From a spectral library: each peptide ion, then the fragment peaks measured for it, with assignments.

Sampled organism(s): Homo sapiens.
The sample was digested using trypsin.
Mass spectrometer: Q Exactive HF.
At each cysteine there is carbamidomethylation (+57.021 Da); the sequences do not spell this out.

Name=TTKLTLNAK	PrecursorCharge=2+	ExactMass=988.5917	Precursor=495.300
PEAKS
102.056(0.05);
110.072(0.13);
112.076(0.04);
129.102(1.00) <y1-H2O>;
130.087(0.29) <y1-NH3>;
136.076(0.07);
143.119(0.22);
147.113(0.20) <y1>;
157.097(0.04);
174.485(0.03);
175.106(0.11) <a2>;
175.120(0.17);
199.105(0.04);
203.103(0.08) <b2>;
218.149(0.04) <y2>;
263.881(0.03);
315.169(0.04) <y3-NH3>;
329.654(0.03);
332.149(0.04);
332.190(0.10) <y3>;
385.746(0.05) <y7-NH3++>;
394.252(0.04) <y7++>;
445.275(0.06) <y4>;
546.321(0.24) <y5>;
584.385(0.05);
659.411(0.35) <y6>;
761.419(0.06);
787.504(0.15) <y7>
//
Chance of being right: 90%

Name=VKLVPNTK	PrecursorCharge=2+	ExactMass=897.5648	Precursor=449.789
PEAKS
102.056(0.04);
110.072(0.13);
120.081(0.06);
125.120(0.03);
129.102(1.00) <y1-H2O>;
130.087(0.06) <y1-NH3>;
136.076(0.05);
143.118(0.05);
147.113(0.06) <y1>;
168.121(0.03);
175.119(0.18);
185.166(0.03);
214.224(0.03);
228.170(0.04) <b2>;
248.161(0.03) <y2>;
270.181(0.04);
313.152(0.05) <int. PNT>;
335.342(0.03);
341.253(0.04) <b3>;
403.198(0.36);
409.104(0.03);
431.191(0.04);
441.245(0.03) <y4-H2O>;
459.257(0.49) <y4>;
529.753(0.03);
558.325(0.13) <y5>;
671.408(0.17) <y6>;
799.504(0.04) <y7>;
830.982(0.03)
//
Chance of being right: 99%

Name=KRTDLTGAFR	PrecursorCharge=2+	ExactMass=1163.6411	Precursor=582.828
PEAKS
110.072(0.15);
116.071(0.10);
117.274(0.09);
120.081(0.42) <immonium F>;
129.103(0.86);
130.086(0.12);
135.339(0.08);
136.076(0.10);
139.829(0.08);
144.960(0.08);
147.113(0.17);
148.462(0.08);
158.092(0.15) <y1-NH3>;
175.119(1.00) <y1>;
216.098(0.49);
247.074(0.13);
264.101(0.37);
268.177(0.13) <b2-NH3>;
302.117(0.10);
304.115(0.10);
305.161(0.13) <y2-NH3>;
313.223(0.10);
315.420(0.08);
322.155(0.09);
333.191(0.10);
348.123(0.09);
355.269(0.08);
435.155(0.16);
474.152(0.10);
501.277(0.44) <b4>;
518.780(0.12) <y9++>;
542.208(0.09);
560.819(0.38);
573.824(0.46) <prec-H2O++>;
574.317(0.92) <prec-NH3++>;
655.816(0.40);
664.376(0.56) <y6>;
729.353(0.18);
806.409(0.11);
809.374(0.12);
809.862(0.09);
843.467(0.16) <b8>;
880.451(0.39) <y8>;
962.540(0.20)
//
Chance of being right: 99%

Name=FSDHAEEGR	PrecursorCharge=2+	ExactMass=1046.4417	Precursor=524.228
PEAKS
110.072(0.28) <immonium H>;
112.087(0.04) <immonium R-NH3>;
115.087(0.04);
120.081(0.39) <immonium F>;
129.103(0.22);
129.112(0.03) <immonium R>;
130.087(0.02);
147.113(0.09);
158.092(0.04) <y1-NH3>;
162.092(0.03);
175.119(0.16) <y1>;
207.113(0.14) <a2>;
209.102(0.04) <int. HA>;
209.380(0.03);
225.098(0.06) <int. DH-CO>;
230.149(0.03);
232.141(0.21) <y2>;
239.150(0.04);
248.160(0.13);
249.159(0.03);
253.092(0.12) <int. DH>;
276.071(0.03);
300.528(0.02);
305.974(0.03);
349.665(0.48) <y6++>;
361.183(0.13) <y3>;
371.203(0.02);
389.657(0.02);
398.174(0.03) <y7-H2O++>;
407.177(0.13) <y7++>;
441.690(0.05) <y8-H2O++>;
446.686(0.03);
450.696(0.29) <y8++>;
459.199(0.12);
460.241(1.00);
490.225(0.19) <y4>;
515.216(0.05);
515.775(0.05);
549.274(0.03);
561.264(0.53) <y5>;
677.371(0.03);
698.322(0.21) <y6>;
813.345(0.15) <y7>;
882.364(0.03) <y8-H2O>;
900.384(0.04) <y8>
//
Chance of being right: 99%